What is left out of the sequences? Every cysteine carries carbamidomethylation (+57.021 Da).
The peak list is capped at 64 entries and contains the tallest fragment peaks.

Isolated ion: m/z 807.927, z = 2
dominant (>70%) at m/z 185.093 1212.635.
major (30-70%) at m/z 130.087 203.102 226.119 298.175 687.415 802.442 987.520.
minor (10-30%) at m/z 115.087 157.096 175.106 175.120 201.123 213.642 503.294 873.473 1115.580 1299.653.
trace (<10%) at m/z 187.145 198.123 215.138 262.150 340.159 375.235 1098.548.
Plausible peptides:
- TTLSPQNADAIQLSR | 99%
Mods: none
Calculated mass: 1613.8373 Da
Share of listed intensity explained: 86%
Residues the ladder does not order: L3-S4, A10-I11
Fragment annotation: 175.106 is a2 | 175.120 is y1 | 185.093 is b2-18 | 187.145 is internal-TL-28 | 198.123 is internal-PQ-28 | 201.123 is internal-LS | 203.102 is b2 | 215.138 is internal-TL | 226.119 is internal-PQ | 262.150 is y2 | 298.175 is b3-18 | 340.159 is internal-PQN | 375.235 is y3 | 503.294 is y4 | 687.415 is y6 | 802.442 is y7 | 873.473 is y8 | 987.520 is y9 | 1098.548 is y10-17 | 1115.580 is y10 | 1212.635 is y11

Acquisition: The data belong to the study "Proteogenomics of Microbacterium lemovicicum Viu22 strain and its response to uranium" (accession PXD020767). Biological source: Microbacterium sp. LEw-1055. Experimental condition: strain: Viu22. The proteins underwent trypsin digestion. Mass spectrometer used: Q Exactive HF.